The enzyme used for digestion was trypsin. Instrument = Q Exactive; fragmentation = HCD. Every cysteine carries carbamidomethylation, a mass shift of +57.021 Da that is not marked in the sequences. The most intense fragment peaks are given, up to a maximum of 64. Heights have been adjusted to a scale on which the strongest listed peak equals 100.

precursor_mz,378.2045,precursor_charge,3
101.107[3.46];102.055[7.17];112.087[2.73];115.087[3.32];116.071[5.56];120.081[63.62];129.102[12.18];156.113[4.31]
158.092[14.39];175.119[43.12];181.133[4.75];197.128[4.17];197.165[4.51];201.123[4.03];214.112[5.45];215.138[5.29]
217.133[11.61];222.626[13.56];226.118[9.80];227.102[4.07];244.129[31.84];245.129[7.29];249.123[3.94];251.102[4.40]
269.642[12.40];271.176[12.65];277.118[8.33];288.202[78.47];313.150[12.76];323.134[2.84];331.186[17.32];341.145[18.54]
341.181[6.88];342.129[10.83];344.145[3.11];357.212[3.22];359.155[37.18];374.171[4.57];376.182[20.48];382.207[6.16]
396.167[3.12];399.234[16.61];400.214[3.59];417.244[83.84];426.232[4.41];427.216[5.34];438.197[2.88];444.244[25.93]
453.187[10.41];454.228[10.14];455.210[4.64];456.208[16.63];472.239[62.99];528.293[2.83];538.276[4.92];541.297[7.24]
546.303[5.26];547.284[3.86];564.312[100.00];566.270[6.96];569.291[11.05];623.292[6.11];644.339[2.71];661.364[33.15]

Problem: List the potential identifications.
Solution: KN(deam)DIPFELR
Confidence: 99%

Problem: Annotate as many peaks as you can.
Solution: 564.31 y(4); 417.24 y(3); 288.20 y(2); 120.08 F immonium; 472.24 b(4); 175.12 y(1); 359.16 b(3); 661.36 y(5); 244.13 b(2); 444.24 a(4); 341.15 b(3)-H2O; 331.19 y(5)++; 399.23 y(3)-H2O; 158.09 y(1)-NH3; 271.18 y(2)-NH3; 217.13 internal-PF-CO; 569.29 b(5); 342.13 b(3)-NH3; 454.23 b(4)-H2O; 226.12 b(2)-H2O; 277.12 internal-FE; 245.13 internal-PF; 541.30 a(5); 102.06 E immonium; 546.30 y(4)-H2O; 455.21 b(4)-NH3; 374.17 internal-PFE; 227.10 b(2)-NH3; 249.12 internal-FE-CO; 547.28 y(4)-NH3; 400.21 y(3)-NH3; 101.11 a(1); 344.15 internal-N(deam)DI; 112.09 R-NH3 immonium; 644.34 y(5)-NH3

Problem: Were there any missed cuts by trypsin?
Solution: Uncut after K1; total 1.

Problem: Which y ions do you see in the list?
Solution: y1, y2, y3, y4 and y5.

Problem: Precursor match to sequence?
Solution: Using the theoretical m/z of 378.2048, one obtains an error of -0.7 ppm.

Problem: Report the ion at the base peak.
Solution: Assignment for m/z 564.312: y(4), i.e. the last 4 residues (FELR), charge 1+.